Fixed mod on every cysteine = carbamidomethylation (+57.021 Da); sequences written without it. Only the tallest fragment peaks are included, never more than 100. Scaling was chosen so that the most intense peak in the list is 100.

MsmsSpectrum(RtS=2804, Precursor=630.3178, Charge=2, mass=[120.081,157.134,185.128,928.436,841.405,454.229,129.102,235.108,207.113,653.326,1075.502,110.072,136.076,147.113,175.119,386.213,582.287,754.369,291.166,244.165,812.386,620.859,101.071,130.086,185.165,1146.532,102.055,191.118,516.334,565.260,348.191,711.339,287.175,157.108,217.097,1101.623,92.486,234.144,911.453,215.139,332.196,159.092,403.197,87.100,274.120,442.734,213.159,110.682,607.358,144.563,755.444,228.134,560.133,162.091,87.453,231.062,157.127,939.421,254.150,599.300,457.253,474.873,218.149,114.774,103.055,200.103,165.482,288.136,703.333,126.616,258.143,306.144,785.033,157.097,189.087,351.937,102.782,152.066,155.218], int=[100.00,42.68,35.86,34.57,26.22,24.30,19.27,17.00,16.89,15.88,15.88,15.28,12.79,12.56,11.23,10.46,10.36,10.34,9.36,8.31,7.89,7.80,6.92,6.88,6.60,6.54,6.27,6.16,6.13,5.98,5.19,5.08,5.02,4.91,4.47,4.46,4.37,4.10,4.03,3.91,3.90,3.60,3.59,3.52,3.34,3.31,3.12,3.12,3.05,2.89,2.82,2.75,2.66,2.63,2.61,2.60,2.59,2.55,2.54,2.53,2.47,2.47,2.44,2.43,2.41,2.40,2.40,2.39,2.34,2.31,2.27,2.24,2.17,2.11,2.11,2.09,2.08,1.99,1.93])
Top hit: LAFSSTAQYGSK
Chance of being right: 0.99
Chemical formula: C56H86N14O19
Matched intensity: 68%
Bond coverage: 11 of 11
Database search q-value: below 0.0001
Measured neutral mass: 1258.621 Da
Matched peaks: {"147.113": "y1+", "234.144": "y2+", "291.166": "y3+", "454.229": "y4+", "582.287": "y5+", "653.326": "y6+", "754.369": "y7+", "841.405": "y8+", "928.436": "y9+", "1075.502": "y10+", "1146.532": "y11+", "185.128": "b2+", "332.196": "b3+", "129.102": "y1-H2O+", "130.086": "y1-NH3+", "565.260": "y5-NH3+", "157.134": "a2+", "189.087": "ST internal", "200.103": "AQ internal", "207.113": "FS-CO internal", "217.097": "FS-H2O internal", "235.108": "FS internal", "288.136": "AFS-H2O internal", "306.144": "AFS internal", "101.071": "imm Q", "120.081": "imm F", "136.076": "imm Y"}

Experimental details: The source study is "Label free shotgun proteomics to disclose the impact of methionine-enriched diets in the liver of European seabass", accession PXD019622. This sample is of Dicentrarchus labrax origin. Digestion: trypsin. MS/MS acquired on Q Exactive.